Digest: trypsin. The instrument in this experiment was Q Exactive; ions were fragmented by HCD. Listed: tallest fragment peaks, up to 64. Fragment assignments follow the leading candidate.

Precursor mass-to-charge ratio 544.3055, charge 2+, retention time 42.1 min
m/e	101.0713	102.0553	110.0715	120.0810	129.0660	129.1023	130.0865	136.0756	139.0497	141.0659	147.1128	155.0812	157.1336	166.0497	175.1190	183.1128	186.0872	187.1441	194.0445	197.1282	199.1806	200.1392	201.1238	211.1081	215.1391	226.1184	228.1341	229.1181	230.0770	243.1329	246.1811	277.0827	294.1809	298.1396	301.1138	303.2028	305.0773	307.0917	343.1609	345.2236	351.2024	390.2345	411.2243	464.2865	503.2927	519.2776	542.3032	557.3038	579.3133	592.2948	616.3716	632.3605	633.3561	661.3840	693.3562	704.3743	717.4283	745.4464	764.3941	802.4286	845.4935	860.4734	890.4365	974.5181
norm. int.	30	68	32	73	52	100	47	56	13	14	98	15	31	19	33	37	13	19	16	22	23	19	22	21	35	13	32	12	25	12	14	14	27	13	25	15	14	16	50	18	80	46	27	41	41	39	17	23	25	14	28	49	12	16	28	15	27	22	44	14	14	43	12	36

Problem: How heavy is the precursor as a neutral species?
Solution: 1086.596 Da, from (m/z − 1.00728) × 2.

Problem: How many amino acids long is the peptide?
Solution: 10 amino acid residues.

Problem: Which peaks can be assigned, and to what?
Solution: 147.11 is y1 | 246.18 is y2 | 303.20 is y3 | 390.23 is y4 | 519.28 is y5 | 632.36 is y6 | 745.45 is y7 | 860.47 is y8 | 974.52 is y9 | 228.13 is b2 | 343.16 is b3 | 129.10 is y1-H2O | 130.09 is y1-NH3 | 211.11 is b2-NH3 | 200.14 is a2 | 102.06 is imm E

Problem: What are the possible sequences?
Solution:
  INDLIESGVK (confident)

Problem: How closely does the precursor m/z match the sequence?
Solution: Error +4.0 ppm vs. calculated m/z 544.3033.

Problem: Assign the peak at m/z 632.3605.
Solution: m/z 632.3605 = y6; the last 6 residues (IESGVK), charge 1+.

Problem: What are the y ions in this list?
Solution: y1, y2, y3, y4, y5, y6, y7, y8 and y9.

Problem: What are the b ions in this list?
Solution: b2 and b3.